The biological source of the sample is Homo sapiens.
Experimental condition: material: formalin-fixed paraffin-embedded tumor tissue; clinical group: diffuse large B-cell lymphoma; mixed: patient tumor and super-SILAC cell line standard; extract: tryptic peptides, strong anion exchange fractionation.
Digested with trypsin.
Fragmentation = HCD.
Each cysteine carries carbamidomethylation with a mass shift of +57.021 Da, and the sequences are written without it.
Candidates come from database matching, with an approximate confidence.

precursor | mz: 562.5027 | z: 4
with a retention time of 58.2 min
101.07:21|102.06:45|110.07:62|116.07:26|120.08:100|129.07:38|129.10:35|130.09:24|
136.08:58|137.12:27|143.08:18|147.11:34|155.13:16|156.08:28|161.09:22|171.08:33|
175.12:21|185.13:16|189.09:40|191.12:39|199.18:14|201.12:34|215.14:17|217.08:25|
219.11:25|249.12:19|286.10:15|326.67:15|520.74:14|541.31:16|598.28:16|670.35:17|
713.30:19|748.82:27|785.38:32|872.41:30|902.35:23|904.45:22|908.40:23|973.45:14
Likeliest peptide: AGSSEFDSEHNLTSN(deam)EGHSLK
Posterior probability: 90%
Mods: deamidation on N15; Calculated monoisotopic mass: 2245.9723 Da; Explained intensity: 45%; Backbone bonds with an ion: 8 of 20; Protein: RAS protein activator like-3 (RASAL3, Q86YV0); Neutral mass: 2245.982 Da
Fragment ions:
101.07 → a2
102.06 → immonium E
110.07 → immonium H
120.08 → immonium F
129.07 → b2
129.10 → y1-H2O
130.09 → y1-NH3
147.11 → y1
326.67 → y6-H2O++
541.31 → y5
670.35 → y6
785.38 → y7
872.41 → y8
908.40 → y16++
973.45 → y9